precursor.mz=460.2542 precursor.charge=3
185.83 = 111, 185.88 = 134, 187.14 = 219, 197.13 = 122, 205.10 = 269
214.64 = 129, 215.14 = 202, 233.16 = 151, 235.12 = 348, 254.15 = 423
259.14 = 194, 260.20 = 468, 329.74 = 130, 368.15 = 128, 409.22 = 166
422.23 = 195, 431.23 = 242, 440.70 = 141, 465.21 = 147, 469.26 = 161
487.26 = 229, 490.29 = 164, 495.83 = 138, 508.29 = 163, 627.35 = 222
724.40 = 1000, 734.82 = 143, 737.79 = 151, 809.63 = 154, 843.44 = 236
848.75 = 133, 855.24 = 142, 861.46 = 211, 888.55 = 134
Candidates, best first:
1. FGTLVHPHTELK (99%)
PTMs: none; Formula: C64H99N17O17; Calculated monoisotopic mass: 1377.7405 Da; Cleavages seen: 6 of 11; Protein: Homoserine kinase (thrB, Q8KAW7); Protein's organism: Chlorobaculum tepidum; Precursor neutral mass: 1377.741 Da
Marked peaks:
- 724.40: y6
- 260.20: y2
- 235.12: HP internal
- 205.10: b2
- 431.23: y7 2+
- 843.44: y7-H2O
- 627.35: y5
- 187.14: TL-CO internal
- 861.46: y7
- 215.14: TL internal
- 422.23: y7-H2O 2+
- 490.29: y4
- 465.21: PHTE internal
- 368.15: HTE internal
- 197.13: TL-H2O internal

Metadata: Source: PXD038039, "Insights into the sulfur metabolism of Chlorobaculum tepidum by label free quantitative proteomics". The sample was prepared from Chlorobaculum tepidum TLS. Lysis in S-TRAP buffer, TCEP/IAA, S-TRAP digestion, C18 desalting; nanoLC (C18, 45 min gradient for globules, 180 min for cells) on Orbitrap Fusion Lumos, DDA, HCD. The sample: material: whole cell lysate; time: 40 hours post incubation. The protease used was trypsin. Fragmentation technique: HCD.